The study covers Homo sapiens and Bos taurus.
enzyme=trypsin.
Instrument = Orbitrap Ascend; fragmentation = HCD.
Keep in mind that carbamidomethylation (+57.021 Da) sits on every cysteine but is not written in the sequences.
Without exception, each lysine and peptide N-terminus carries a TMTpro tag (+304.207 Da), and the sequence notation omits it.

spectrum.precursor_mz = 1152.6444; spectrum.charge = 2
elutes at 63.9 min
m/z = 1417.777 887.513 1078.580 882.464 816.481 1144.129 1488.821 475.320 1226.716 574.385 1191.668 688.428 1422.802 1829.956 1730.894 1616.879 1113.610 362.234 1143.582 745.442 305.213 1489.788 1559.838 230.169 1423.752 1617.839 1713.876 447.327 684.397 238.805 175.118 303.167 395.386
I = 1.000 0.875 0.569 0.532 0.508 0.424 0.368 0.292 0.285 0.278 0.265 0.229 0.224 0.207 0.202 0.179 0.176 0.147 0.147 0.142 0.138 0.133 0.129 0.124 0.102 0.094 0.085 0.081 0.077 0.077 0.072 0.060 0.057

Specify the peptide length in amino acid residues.
22 residues in total.

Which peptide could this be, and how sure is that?
GIVNGAAPELPVPTGGPAVGAR, 99%

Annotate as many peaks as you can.
175.12 y(1) | 305.21 intact tag | 362.23 b(1) | 447.33 a(2) | 475.32 b(2) | 574.39 b(3) | 688.43 b(4) | 745.44 b(5) | 816.48 b(6) | 882.46 y(10) | 887.51 b(7) | 1078.58 y(12) | 1113.61 b(9) | 1144.13 p-NH3(2+) | 1191.67 y(13) | 1226.72 b(10) | 1417.78 y(15) | 1422.80 b(12) | 1488.82 y(16) | 1559.84 y(17) | 1616.88 y(18) | 1713.88 y(19)-NH3 | 1730.89 y(19) | 1829.96 y(20)

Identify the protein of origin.
V-type proton ATPase subunit B, brain isoform (ATP6V1B2, P21281, Homo sapiens), residues 8 to 29.

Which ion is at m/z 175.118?
Ion y(1) is the peak at m/z 175.118: the last residue (R), charge 1+.